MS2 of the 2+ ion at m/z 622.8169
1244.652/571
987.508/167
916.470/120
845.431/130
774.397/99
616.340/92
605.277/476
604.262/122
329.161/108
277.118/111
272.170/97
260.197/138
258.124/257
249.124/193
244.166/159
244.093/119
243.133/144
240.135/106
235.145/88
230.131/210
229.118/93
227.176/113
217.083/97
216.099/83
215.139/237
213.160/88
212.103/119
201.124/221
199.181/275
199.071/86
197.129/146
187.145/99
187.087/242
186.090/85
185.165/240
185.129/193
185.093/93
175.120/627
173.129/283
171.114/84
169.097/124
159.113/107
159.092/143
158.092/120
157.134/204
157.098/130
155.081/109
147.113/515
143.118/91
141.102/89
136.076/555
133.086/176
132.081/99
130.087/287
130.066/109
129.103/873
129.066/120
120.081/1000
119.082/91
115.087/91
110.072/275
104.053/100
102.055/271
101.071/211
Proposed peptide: AWAAALENSSPK
Reliability: 99%
Modifications: none | Elemental formula: C55H85N15O18 | Explained intensity: 26% | Backbone bonds with an ion: 6 of 11 | Source protein: Peroxisome proliferator-activated receptor gamma coactivator-related protein 1 (PPRC1, Q5VV67) | Protein positions: 527-538
Annotated peaks: 102.06 [imm(E)], 129.10 [y1-H2O], 130.09 [y1-NH3], 147.11 [y1], 159.09 [imm(W)], 230.13 [a2], 244.17 [y2], 258.12 [b2], 329.16 [b3], 774.40 [y7], 845.43 [y8], 916.47 [y9], 987.51 [y10]

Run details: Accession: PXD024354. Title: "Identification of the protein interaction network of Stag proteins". The sample under study is from Homo sapiens. The study maps chromatin-bound STAG1 (SA1) interaction partners in HCT116 cells with and without acute auxin-induced RAD21 (cohesin) degradation. SA1 immunoprecipitations from untreated, auxin-treated, control siRNA and SA1 siRNA cells, plus IgG mock pulldowns, were compared by label-free quantification in three biological replicates. Conditions of this sample: strain: HCT116 RAD21-mAID-mClover OsTIR1; material: chromatin-bound protein immunoprecipitate. Cleaved with trypsin. Note that the instrument was Q Exactive. Fragments with a clear isotope pattern were recalculated as singly charged ions.